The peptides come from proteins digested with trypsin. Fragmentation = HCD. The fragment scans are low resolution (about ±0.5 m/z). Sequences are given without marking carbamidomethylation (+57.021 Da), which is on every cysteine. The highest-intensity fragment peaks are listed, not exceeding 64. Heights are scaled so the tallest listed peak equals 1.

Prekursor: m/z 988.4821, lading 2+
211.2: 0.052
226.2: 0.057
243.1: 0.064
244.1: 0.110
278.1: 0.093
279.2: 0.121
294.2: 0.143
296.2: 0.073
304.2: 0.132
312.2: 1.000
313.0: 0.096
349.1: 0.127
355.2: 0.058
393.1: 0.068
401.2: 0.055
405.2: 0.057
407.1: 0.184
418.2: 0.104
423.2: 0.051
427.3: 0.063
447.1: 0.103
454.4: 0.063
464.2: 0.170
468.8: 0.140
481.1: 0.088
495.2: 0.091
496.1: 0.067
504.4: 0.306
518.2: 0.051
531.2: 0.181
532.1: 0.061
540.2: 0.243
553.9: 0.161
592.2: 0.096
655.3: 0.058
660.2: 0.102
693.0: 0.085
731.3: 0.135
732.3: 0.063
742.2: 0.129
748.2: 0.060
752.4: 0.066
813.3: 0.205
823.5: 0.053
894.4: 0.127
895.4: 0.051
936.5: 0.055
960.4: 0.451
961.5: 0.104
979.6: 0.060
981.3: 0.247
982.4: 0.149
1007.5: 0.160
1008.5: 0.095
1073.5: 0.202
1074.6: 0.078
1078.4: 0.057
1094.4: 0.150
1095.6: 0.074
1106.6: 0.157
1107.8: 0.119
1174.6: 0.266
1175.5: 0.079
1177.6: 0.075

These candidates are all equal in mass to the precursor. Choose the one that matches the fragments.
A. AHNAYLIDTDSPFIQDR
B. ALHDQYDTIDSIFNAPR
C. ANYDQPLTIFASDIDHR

Chosen: C (ANYDQPLTIFASDIDHR). b and y ions matched: 4 for A, 0 for B and 14 for C.

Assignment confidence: very strong
Annotation:
y2-H2O: 294.2
y2: 312.2
b3: 349.1
y3: 427.3
b4-NH3: 447.1
b4: 464.2
y4: 540.2
b5: 592.2
y5: 655.3
y12(2+): 693.0
y6: 742.2
y7: 813.3
y8: 960.4
y8 M+1: 961.5
precursor-H2O(2+): 979.6
y9: 1073.5
y9 M+1: 1074.6
y10: 1174.6
y10 M+1: 1175.5